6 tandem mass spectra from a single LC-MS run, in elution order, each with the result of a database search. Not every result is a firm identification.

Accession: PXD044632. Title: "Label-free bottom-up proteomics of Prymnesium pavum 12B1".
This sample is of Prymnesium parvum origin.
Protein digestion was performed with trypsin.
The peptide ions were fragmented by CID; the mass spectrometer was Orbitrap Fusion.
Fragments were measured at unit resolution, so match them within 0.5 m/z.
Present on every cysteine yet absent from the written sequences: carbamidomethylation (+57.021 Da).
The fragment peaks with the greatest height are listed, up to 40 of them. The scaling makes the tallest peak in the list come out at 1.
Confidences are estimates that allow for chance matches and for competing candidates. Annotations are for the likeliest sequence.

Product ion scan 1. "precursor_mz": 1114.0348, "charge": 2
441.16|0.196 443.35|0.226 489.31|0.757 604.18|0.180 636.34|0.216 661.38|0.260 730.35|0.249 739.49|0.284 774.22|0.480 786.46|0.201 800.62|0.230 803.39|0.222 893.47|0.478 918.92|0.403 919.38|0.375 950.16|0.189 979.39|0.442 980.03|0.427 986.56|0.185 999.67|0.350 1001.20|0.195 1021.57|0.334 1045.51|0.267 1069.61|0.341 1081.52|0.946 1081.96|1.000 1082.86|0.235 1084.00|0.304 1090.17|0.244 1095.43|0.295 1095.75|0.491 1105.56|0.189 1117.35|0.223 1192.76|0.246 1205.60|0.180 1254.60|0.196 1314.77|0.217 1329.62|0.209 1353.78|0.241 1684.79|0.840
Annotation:
* 489.31 = y4
* 604.18 = y5
* 661.38 = y6
* 774.22 = y7
* 1045.51 = y10
* 1192.76 = y11
* 1329.62 = y12
* 1684.79 = y15
* 893.47 = y16^2
* 950.16 = y17^2
* 999.67 = y18^2
* 441.16 = b4
* 1353.78 = b12
Likeliest peptide: VEVITPEEHM[Oxidation]GDVIGDINSR as its M+1 isotope
Probability correct: 99%
Next best: none
Backbone bonds with an ion: 12 of 19 | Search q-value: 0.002 | Species: Prymnesium parvum

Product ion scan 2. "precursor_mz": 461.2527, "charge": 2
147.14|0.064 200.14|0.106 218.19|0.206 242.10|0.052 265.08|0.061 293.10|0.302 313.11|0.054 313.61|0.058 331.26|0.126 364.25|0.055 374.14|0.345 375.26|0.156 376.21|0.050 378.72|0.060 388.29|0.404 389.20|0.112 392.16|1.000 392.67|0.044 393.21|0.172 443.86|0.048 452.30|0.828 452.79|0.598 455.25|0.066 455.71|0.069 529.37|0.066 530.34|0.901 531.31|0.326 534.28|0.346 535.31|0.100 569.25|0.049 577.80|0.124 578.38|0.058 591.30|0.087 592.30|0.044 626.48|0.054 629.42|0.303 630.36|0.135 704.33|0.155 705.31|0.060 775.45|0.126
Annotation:
* 147.14 = y1
* 218.19 = y2
* 331.26 = y3
* 388.29 = y4
* 530.34 = y6
* 629.42 = y7
* 293.10 = b2
* 392.16 = b3
* 534.28 = b5
* 591.30 = b6
* 704.33 = b7
* 775.45 = b8
* 200.14 = y2-18
* 374.14 = b3-18
* 265.08 = a2
* 364.25 = a3
* 452.30 = precursor-18^2
* 389.20 = y4 isotope
* 531.31 = y6 isotope
* 535.31 = b5 isotope
* 592.30 = b6 isotope
* 630.36 = y7 isotope
* 705.31 = b7 isotope
Likeliest peptide: [Formyl]-YTVAAGLAK
Probability correct: 90%
Next best: none
Backbone bonds with an ion: 6 of 8 | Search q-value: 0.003 | Species: Prymnesium parvum

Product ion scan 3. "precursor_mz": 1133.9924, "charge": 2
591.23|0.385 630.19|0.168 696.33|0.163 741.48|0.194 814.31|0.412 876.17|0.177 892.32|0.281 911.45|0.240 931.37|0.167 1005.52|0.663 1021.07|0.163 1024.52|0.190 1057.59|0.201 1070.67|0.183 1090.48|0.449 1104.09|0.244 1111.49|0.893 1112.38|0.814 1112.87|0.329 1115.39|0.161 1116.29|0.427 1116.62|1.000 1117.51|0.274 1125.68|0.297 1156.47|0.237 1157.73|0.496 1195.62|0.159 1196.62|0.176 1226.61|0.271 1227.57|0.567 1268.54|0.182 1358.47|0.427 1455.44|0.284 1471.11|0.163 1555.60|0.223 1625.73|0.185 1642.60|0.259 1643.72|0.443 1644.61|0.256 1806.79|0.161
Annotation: no ion series assigned
Likeliest peptide: unassigned

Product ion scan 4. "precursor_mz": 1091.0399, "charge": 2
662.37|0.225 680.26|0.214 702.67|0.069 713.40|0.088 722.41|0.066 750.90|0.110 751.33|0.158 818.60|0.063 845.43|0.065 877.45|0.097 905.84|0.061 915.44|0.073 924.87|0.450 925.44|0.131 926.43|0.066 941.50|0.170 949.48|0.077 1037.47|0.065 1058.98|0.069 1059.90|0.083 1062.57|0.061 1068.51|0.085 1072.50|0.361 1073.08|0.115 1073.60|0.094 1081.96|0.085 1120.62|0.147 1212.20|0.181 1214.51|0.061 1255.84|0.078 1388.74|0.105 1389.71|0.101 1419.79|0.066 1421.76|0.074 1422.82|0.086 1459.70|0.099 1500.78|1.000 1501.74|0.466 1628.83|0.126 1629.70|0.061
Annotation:
* 877.45 = y8
* 1120.62 = y11
* 702.67 = y14^2
* 1500.78 = y15
* 750.90 = y15^2
* 1628.83 = y17
* 680.26 = b7
* 662.37 = b7-18
* 1214.51 = b13-18
* 1501.74 = y15 isotope
* 1629.70 = y17 isotope
Likeliest peptide: FYGALGAPPADTAAGTCALLSR as its M+1 isotope
Probability correct: 60%
Next best: none

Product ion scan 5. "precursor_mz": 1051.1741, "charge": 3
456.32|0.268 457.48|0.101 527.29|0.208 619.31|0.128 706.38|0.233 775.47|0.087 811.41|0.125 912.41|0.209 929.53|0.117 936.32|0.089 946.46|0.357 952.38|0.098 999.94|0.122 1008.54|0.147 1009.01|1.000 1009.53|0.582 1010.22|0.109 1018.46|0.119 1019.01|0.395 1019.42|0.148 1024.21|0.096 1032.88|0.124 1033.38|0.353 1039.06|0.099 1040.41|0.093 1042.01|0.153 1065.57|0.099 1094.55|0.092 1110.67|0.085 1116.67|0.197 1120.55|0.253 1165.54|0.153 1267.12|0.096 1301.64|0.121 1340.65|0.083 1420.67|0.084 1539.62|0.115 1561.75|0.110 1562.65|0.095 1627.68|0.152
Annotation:
* 619.31 = y7
* 775.47 = y9
* 946.46 = y11
* 1116.67 = y13
* 1301.64 = y15
* 1120.55 = y25^2
* 811.41 = b7
* 912.41 = b8
* 1009.53 = b9
* 1165.54 = b11
* 1018.46 = b20^2
* 1267.12 = b26^2
* 1094.55 = b22-18^2
* 929.53 = y21^2 or y11-17
Likeliest peptide: GHPEFGWTPGVESTTGPLGQGIGNGVGMAAAAK
Probability correct: 90%
Next best: none
Backbone bonds with an ion: 9 of 32 | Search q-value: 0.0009 | Species: Prymnesium parvum | Peptide ends: one end was not made by the enzyme

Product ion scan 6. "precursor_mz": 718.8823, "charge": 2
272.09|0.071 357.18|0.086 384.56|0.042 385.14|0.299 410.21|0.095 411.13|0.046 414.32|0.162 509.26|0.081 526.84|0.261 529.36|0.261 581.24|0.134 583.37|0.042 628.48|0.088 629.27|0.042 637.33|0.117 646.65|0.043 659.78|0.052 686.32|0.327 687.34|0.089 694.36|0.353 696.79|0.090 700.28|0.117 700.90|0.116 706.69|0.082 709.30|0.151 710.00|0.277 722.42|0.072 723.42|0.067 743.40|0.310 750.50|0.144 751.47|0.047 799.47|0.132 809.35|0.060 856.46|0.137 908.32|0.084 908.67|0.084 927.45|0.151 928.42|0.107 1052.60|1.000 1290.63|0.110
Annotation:
* 414.32 = y4
* 529.36 = y5
* 628.48 = y6
* 743.40 = y7
* 856.46 = y8
* 1052.60 = y10
* 526.84 = y10^2
* 583.37 = y11^2
* 272.09 = b2
* 385.14 = b3
* 581.24 = b5
* 694.36 = b6
* 809.35 = b7
* 908.32 = b8
* 1290.63 = b12
* 357.18 = a3
* 710.00 = precursor-18^2
Likeliest peptide: [Formyl]-QDLPVIDVDPAVK
Probability correct: 90%
Next best: none
Backbone bonds with an ion: 8 of 12 | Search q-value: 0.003 | Species: Prymnesium parvum